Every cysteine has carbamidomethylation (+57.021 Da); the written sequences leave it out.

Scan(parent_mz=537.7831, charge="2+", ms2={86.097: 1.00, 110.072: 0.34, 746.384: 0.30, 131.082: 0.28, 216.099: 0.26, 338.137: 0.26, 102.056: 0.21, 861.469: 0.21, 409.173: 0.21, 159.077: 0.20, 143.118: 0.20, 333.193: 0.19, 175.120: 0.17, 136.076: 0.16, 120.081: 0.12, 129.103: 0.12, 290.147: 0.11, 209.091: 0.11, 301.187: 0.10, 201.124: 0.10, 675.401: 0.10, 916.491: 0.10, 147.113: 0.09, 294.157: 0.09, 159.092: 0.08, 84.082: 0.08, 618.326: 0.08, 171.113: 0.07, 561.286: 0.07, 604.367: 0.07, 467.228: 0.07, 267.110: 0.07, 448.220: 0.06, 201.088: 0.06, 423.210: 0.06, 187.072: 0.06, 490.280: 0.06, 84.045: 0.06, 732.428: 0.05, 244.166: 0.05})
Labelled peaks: y1 at 147.113, y2 at 333.193, y3 at 448.220, y5 at 618.326, y7 at 746.384, y9 at 916.491, b2 at 159.077, b3 at 216.099, y1-H2O at 129.103, a2 at 131.082, internal GL-CO at 143.118, internal GL at 171.113, imm. K-NH3 at 84.082, imm. L/I at 86.097, imm. W at 159.092
Call: SAGLGAGLDWK, near certain
Calculated mass: 1073.5506 Da
Error: +1.0 ppm
Intensity explained: 51%
Backbone bonds with an ion: 7 of 10
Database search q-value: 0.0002
Precursor neutral mass: 1073.552 Da

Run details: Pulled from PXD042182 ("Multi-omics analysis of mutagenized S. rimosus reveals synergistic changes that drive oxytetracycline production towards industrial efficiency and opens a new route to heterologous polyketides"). The sample was obtained from Streptomyces rimosus subsp. rimosus. Sample conditions: material: cells. The digest was prepared with trypsin. Data acquired on Q Exactive HF. The software merged each recognised isotope cluster into one peak at charge 1.